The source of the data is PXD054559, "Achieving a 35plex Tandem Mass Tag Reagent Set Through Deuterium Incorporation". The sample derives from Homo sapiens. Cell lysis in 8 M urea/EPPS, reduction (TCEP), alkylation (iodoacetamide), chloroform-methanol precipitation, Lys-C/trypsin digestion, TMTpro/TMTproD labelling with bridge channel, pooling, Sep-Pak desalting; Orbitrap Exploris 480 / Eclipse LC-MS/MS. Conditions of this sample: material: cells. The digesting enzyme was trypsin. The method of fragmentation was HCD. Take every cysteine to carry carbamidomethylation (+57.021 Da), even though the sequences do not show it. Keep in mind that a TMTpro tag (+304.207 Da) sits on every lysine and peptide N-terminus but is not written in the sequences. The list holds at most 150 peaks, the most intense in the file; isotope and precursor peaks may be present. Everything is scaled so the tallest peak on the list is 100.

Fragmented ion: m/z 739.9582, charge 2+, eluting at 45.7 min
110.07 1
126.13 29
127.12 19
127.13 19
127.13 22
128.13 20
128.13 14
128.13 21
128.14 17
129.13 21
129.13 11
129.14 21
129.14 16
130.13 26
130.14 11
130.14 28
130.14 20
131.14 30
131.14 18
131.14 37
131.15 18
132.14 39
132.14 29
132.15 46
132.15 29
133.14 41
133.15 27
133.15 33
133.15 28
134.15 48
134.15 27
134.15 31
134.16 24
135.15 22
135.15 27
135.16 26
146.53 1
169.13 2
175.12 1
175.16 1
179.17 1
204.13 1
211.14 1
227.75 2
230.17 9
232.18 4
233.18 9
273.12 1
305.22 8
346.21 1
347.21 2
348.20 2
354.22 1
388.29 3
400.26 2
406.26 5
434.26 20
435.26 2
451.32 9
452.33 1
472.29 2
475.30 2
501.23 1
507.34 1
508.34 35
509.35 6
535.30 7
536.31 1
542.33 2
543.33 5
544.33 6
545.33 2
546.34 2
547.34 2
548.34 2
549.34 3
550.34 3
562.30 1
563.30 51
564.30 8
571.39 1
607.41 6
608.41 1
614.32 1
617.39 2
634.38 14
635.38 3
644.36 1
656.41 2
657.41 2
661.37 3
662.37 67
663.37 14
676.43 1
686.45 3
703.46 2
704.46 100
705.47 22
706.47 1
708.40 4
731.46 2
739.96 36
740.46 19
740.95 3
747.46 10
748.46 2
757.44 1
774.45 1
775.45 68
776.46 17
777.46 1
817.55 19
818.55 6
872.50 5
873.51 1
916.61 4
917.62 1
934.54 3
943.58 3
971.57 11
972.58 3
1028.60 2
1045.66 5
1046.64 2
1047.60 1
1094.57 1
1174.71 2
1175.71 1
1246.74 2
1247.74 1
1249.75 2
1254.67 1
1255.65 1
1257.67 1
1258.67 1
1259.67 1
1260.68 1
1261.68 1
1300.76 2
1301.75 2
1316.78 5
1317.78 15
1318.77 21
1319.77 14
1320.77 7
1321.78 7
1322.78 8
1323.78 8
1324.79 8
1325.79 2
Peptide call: EEVLPVGK (0.99)
Mods: only the fixed ones
Matched intensity: 87%
Bonds covered: 7 of 7
From protein: Proliferation marker protein Ki-67 (MKI67, P46013)
Protein positions: 2010-2017
Stretches of unproven order: none
Assigned peaks: 704.46 is y4+ | 775.45 is b4+ | 662.37 is b3+ | 563.30 is b2+ | 134.15 is reporter ion | 132.15 is reporter ion | 133.14 is reporter ion | 132.14 is reporter ion | 131.14 is reporter ion | 739.96 is p++ | 508.34 is y2+ | 133.15 is reporter ion | 134.15 is reporter ion | 131.14 is reporter ion | 132.15 is reporter ion | 126.13 is reporter ion | 132.14 is reporter ion | 130.14 is reporter ion | 133.15 is reporter ion | 135.15 is reporter ion | 134.15 is reporter ion | 133.15 is reporter ion | 135.16 is reporter ion | 130.13 is reporter ion | 134.16 is reporter ion | 127.13 is reporter ion | 135.15 is reporter ion | 705.47 is y4+ iso1 | 129.13 is reporter ion | 128.13 is reporter ion | 129.14 is reporter ion | 130.14 is reporter ion | 128.13 is reporter ion | 434.26 is b1+ | 817.55 is y5+ | 127.12 is reporter ion | 740.46 is p++ iso1 | 127.13 is reporter ion | 131.15 is reporter ion | 131.14 is reporter ion | 776.46 is b4+ iso1 | 128.14 is reporter ion | 129.14 is reporter ion | 128.13 is reporter ion | 663.37 is b3+ iso1 | 634.38 is a3+ | 129.13 is reporter ion | 130.14 is reporter ion | 971.57 is b6+ | 747.46 is a4+ | 451.32 is y1+ | 305.22 is tag ion | 564.30 is b2+ iso1 | 535.30 is a2+ | 509.35 is y2+ iso1 | 818.55 is y5+ iso1 | 607.41 is y3+ | 872.50 is b5+ | 406.26 is a1+ | 1045.66 is y7+ | 916.61 is y6+ | 635.38 is a3+ iso1 | 686.45 is y4-H2O+ | 943.58 is a6+ | 972.58 is b6+ iso1 | 748.46 is a4+ iso1 | 1028.60 is b7+ | 435.26 is b1+ iso1 | 873.51 is b5+ iso1 | 608.41 is y3+ iso1 | 706.47 is y4+ iso2 | 452.33 is y1+ iso1 | 917.62 is y6+ iso1 | 777.46 is b4+ iso2 | 644.36 is b3-H2O+ | 536.31 is a2+ iso1 | 211.14 is int LP | 757.44 is b4-H2O+